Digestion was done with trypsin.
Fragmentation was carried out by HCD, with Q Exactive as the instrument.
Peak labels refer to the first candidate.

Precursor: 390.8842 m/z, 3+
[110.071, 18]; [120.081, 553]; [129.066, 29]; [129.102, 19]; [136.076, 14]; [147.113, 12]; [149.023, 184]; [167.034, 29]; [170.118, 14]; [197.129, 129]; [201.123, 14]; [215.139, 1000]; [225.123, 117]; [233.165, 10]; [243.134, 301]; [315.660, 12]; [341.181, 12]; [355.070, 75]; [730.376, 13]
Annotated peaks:
- imm H, 110.071
- imm F, 120.081
- b2, 129.066
- y5^2+, 315.660
Candidate: GAVLSIHNGFR
Chance of being right: 60%
Neutral mass: 1169.631 Da